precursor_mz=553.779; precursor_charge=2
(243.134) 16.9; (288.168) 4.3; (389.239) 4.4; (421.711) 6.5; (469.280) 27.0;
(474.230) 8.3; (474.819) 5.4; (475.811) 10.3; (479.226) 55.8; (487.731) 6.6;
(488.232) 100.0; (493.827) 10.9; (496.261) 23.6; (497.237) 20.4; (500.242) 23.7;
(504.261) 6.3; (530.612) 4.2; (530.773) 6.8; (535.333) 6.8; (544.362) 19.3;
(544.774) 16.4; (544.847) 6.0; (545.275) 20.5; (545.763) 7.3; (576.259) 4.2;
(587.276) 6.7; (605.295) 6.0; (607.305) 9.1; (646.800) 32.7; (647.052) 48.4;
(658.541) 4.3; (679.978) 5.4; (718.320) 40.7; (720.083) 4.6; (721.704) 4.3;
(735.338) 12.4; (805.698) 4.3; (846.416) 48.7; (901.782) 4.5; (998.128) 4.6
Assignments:
y3 +KEL 389.239
y5 +SM 607.305
y8^2 +RLD 496.261
b4 500.242
b5 +S 587.276
b6 +M 718.320
b7 +K 846.416
b8^2 +E 488.232
y2-18 243.134
b8-18^2 479.226
parent-18^2 544.774
parent-17^2 545.275
Top candidate: DRLDSMKEL
Estimated probability: 99%
Modifications: none; Molecular formula: C45H79N13O17S; Explained intensity: 56%; Bond coverage: 6 of 8; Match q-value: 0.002; Source protein: PAX3- and PAX7-binding protein 1 (PAXBP1, Q9Y5B6); Protein positions: 397-405; Species: Homo sapiens; Precursor neutral mass: 1105.543 Da

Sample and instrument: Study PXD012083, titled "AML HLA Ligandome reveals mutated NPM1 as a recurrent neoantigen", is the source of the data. Species of origin: Homo sapiens. Conditions of this sample: material: peripheral blood mononuclear cells; clinical group: acute myeloid leukemia; extract: HLA-bound peptides (immunoprecipitation). Enzyme: none (no digestion step). Fragmentation type: CID.